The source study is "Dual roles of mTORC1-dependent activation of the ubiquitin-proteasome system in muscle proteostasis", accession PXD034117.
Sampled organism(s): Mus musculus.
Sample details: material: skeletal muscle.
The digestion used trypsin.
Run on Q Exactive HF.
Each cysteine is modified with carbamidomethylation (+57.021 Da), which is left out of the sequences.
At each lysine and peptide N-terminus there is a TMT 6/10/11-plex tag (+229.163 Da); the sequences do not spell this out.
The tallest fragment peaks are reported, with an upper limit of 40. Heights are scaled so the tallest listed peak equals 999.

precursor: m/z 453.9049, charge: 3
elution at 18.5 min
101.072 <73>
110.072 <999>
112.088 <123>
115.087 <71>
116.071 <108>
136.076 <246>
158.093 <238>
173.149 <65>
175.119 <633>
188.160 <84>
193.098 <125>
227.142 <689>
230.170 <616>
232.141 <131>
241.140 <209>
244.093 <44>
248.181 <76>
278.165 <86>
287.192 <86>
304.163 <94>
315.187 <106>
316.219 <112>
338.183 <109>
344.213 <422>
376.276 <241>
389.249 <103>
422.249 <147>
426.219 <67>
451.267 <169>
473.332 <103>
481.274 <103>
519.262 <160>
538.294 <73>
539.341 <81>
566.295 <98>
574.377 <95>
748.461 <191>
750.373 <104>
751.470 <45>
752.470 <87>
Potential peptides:
1. GGHGQQDLYR (confidence 99%)
Theoretical neutral mass: 1358.6894 Da; Error: +2.5 ppm; Matched intensity: 59%; Cleavages seen: 8 of 9; Species: Mus musculus; Observed mass: 1358.693 Da
Assigned peaks: Q immonium (101.072) | H immonium (110.072) | R-NH3 immonium (112.088) | Y immonium (136.076) | y1-NH3+ (158.093) | y1+ (175.119) | intact tag (230.170) | b3++ (241.140) | int QD (244.093) | b1+ (287.192) | a2+ (316.219) | y2+ (338.183) | b2+ (344.213) | y3+ (451.267) | b3+ (481.274) | b4+ (538.294) | y4+ (566.295)